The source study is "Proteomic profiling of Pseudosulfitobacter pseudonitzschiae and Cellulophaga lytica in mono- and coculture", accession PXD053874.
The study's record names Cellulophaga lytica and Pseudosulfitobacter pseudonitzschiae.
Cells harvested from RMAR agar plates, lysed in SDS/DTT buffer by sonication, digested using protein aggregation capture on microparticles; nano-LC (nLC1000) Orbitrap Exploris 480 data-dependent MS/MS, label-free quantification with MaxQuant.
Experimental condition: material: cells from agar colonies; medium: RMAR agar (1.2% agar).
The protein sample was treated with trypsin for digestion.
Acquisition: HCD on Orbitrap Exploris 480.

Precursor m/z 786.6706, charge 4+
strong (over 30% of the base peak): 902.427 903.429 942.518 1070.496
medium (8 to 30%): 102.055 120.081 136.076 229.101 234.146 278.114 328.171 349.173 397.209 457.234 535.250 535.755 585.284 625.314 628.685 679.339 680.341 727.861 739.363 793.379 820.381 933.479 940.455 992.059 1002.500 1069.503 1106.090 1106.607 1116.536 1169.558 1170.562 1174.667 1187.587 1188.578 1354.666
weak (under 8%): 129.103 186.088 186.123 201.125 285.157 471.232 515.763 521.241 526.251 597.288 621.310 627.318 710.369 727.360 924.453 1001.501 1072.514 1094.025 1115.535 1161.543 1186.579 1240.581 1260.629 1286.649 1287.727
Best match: EAVKDYNIPMVPGIEEAITDVDLATKIAK
How sure: probable
Other candidates: none in contention
PTMs: none
Elemental formula: C140H231N33O46S
Monoisotopic mass: 3142.6472 Da
Precursor mass error: +1.9 ppm
Intensity explained: 35%
Bond coverage: 8 of 28
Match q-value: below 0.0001
From protein: Pyruvate carboxylase (Celly_2420, F0RHH1)
Position in protein: 120-148
Taxon: Cellulophaga lytica
Precursor neutral mass: 3142.653 Da
Residues the ladder does not order: E1-N7, G13-A17, T19-K29
Fragment ions: {"y18²⁺": 942.518, "b8": 933.479, "y18³⁺": 628.685, "b7": 820.381, "a1": 102.055, "PMV internal": 328.171, "PGIE internal": 397.209, "y11": 1174.667, "y19²⁺": 992.059, "y21²⁺": 1106.090, "b12²⁺": 679.339, "immonium Y": 136.076, "PGIEEA internal": 597.288, "b11": 1260.629, "y12": 1287.727, "b5-NH3": 526.251, "b10": 1161.543, "y2-NH3": 201.125, "b9²⁺": 515.763, "y1-H2O": 129.103}
Likely co-fragmented peptide: DIAHELNFEVANVYNYIDSK (3+, m/z 785.38): y2 234.146, y3 349.173, y5 625.314, y6 739.363, b7 793.379, y7 902.427, b8 940.455, y9 1115.535, y10 1186.579